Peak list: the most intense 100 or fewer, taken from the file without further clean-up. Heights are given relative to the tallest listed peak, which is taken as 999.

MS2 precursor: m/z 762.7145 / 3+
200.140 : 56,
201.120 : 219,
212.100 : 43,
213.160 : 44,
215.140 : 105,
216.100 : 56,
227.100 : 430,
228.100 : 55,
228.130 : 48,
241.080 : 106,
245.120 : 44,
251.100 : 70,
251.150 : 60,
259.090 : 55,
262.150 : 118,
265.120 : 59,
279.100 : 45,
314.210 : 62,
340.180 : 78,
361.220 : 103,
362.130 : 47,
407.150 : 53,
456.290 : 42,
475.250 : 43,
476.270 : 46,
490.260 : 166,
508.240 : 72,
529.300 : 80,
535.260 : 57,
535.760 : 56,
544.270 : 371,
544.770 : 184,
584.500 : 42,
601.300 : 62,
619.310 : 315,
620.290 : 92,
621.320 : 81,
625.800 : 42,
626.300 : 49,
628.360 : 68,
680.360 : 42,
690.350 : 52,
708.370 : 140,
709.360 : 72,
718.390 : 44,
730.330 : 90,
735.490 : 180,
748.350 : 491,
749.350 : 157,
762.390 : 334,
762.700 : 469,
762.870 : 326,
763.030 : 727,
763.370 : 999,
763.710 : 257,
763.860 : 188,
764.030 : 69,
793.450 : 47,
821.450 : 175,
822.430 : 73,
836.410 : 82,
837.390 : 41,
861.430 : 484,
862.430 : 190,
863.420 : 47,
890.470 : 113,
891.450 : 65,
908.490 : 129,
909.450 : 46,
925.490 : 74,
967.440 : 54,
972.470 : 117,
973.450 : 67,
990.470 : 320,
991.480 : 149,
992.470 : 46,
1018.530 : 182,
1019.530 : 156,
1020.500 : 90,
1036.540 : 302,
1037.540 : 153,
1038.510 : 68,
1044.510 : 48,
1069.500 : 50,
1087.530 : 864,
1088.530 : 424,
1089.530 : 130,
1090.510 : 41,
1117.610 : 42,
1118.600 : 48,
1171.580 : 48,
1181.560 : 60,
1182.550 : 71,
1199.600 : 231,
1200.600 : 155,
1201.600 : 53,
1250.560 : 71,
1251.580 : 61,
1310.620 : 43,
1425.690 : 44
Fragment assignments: b2 at 201.120 | int SQ at 216.100 | int EE-H2O at 241.080 | y2-NH3 at 245.120 | int HL at 251.150 | int EE at 259.090 | y2 at 262.150 | b3 at 314.210 | y3 at 361.220 | y4 at 490.260 | y9-H2O²⁺ at 535.260 | y9-H2O²⁺ M+1 at 535.760 | y9²⁺ at 544.270 | y9²⁺ M+1 at 544.770 | y5-H2O at 601.300 | y5 at 619.310 | y10²⁺ at 625.800 | y10²⁺ M+1 at 626.300 | b6-H2O at 690.350 | b6 at 708.370 | y6-H2O at 730.330 | y6 at 748.350 | y6 M+1 at 749.350 | b7 at 821.450 | y7 at 861.430 | y7 M+1 at 862.430 | b8-H2O at 890.470 | b8-NH3 at 891.450 | b8 at 908.490 | y8-H2O at 972.470 | y8-NH3 at 973.450 | y8 at 990.470 | y8 M+1 at 991.480 | b9-H2O at 1018.530 | b9-H2O M+1 at 1019.530 | b9 at 1036.540 | b9 M+1 at 1037.540 | y9-H2O at 1069.500 | y9 at 1087.530 | y9 M+1 at 1088.530 | y9 M+2 at 1089.530 | b10 at 1199.600 | b10 M+1 at 1200.600 | b10 M+2 at 1201.600 | b12 at 1425.690
Peptide call: SLLQEHLSQYPEIEEEVSR
Conf.: almost certain, 99%
Calculated mass: 2285.1176 Da; Share of listed intensity explained: 54%; Cleavages seen: 14 of 18; Residues whose order the peaks leave open: S1-L2, Q4-H6, S18-R19

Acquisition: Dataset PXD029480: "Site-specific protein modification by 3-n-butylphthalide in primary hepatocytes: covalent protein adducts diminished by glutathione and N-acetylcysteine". Sample species: Rattus norvegicus. The study compares the hepatotoxicity of 3-n-butylphthalide and its major metabolites in primary human and rat hepatocytes, and maps covalent protein adducts formed by the reactive metabolite 3-OH-NBP. It also tests whether glutathione or N-acetylcysteine reduces these adducts. The single deposited run appears to be a control sample from rat hepatocytes. enzyme=trypsin. Tandem mass spectra were obtained on Q Exactive HF-X.